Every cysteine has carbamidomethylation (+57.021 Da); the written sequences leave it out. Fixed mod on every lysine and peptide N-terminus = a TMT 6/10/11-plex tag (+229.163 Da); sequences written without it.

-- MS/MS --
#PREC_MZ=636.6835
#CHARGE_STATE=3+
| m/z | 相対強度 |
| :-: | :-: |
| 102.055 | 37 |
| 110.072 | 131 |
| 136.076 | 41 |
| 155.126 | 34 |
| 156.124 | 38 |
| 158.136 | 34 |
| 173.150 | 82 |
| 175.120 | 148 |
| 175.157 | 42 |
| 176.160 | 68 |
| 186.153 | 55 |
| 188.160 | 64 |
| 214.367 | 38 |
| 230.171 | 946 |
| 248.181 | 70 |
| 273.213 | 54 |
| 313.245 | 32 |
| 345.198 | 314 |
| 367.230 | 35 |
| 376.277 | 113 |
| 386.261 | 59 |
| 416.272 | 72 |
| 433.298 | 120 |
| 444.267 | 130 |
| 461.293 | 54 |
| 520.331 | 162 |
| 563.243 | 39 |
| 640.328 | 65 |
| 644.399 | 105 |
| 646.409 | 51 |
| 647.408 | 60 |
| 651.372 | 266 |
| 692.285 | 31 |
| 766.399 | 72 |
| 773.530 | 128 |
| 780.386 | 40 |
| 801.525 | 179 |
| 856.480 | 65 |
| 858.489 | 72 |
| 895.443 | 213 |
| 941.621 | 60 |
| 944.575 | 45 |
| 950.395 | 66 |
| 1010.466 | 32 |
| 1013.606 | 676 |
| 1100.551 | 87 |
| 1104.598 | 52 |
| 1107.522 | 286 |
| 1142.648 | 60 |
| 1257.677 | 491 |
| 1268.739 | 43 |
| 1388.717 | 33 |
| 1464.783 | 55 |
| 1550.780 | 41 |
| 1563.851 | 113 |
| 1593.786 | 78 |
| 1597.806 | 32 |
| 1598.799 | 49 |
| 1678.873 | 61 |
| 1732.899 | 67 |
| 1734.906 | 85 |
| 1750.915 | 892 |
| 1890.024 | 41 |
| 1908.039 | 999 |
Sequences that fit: {"DVKPDEDMSGK": 0.99}
Molecular formula: C73[13C]12H141N16[15N]3O27S; Theoretical neutral mass: 1907.0279 Da; Precursor neutral mass: 1907.029 Da; Order taken from the database: none
Fragment ions:
102.055 immonium E
230.171 tag ion
345.198 b1
376.277 y1
416.272 a2
433.298 y2
444.267 b2
520.331 y3
651.372 y4
766.399 y5
773.530 a3
801.525 b3
895.443 y6
1010.466 y7
1013.606 b5
1107.522 y8
1142.648 b6
1257.677 b7
1388.717 b8
1464.783 y9
1563.851 y10
1908.039 precursor

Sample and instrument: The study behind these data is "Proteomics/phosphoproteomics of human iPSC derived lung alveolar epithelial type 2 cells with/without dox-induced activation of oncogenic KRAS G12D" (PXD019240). Sample species: Homo sapiens. Experimental condition: strain: iPSC line with NKX2-1 GFP and SFTPC tdTomato reporters; material: iPSC-derived alveolar epithelial type 2 cells; genotype: doxycycline-inducible KRAS G12D in AAVS1; extract: whole proteome; tmt mix: doxycycline vs vehicle. The digesting enzyme was trypsin. Mass spectrometer used: Q Exactive HF-X. Charge deconvolution was applied to those fragments whose charge was readable.